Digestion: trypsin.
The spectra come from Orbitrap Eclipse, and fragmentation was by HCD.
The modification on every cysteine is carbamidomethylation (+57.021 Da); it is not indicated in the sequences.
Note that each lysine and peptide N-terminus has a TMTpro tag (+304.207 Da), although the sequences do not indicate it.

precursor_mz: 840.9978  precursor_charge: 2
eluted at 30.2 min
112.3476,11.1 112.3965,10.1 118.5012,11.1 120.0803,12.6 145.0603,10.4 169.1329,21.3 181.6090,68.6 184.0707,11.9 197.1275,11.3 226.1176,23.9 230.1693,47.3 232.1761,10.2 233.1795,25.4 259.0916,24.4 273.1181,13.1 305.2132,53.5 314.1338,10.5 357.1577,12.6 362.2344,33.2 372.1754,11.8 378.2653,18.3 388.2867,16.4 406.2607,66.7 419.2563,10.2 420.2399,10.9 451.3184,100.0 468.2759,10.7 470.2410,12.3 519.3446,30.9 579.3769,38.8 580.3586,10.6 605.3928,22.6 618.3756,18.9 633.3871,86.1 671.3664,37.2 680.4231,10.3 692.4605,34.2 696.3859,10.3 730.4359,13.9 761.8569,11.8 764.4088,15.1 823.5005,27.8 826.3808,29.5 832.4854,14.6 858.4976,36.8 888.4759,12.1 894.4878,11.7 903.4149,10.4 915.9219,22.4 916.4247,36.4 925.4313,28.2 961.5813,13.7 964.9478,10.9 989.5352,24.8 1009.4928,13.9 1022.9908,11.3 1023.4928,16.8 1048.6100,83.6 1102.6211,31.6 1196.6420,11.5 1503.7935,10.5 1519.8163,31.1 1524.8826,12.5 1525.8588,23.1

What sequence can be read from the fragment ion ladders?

The 2+ precursor at m/z 840.9978 corresponds to a neutral mass of 1679.981 Da.

The y ions, taken from the C-terminus, build up from water plus a proton (19.018):
y1 451.3184: +432.3006 = K(+304.21)
y2 579.3769: +128.0585 = Q
y3 692.4605: +113.0836 = L/I
y4 823.5005: +131.0400 = M
y6 1048.6100: +225.1095 = perhaps P + Q (order unknown)
From the last y ion to the intact peptide (MH+): 632.38 = residues not identified by this step

b series, read from the N-terminus, beginning at a proton (1.007):
b1 406.2607: +405.2534 = T with the terminal +304.21
b2 519.3446: +113.0839 = L/I
b3 633.3871: +114.0425 = N
b4 730.4359: +97.0488 = P
b5 858.4976: +128.0617 = Q
b6 989.5352: +131.0376 = M
b7 1102.6211: +113.0859 = L/I
Last b ion to MH+ minus water: 560.36 = perhaps K(+304.21) + Q (order unknown)

Assigned peptide TLNPQMLQK, theoretical mass 1679.989 Da. The steps do not tell L from I, so the letters chosen there are not shown by the ladders.

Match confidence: firm
Peak assignments:
451.3184	y1
633.3871	b3
1048.6100	y6
406.2607	b1
305.2132	whole tag
579.3769	y2
858.4976	b5
692.4605	y3
1102.6211	b7
519.3446	b2
823.5005	y4
989.5352	b6
226.1176	internal-PQ
605.3928	a3
378.2653	a1
832.4854	prec-NH3²⁺
730.4359	b4
357.1577	internal-PQM
470.2410	internal-PQML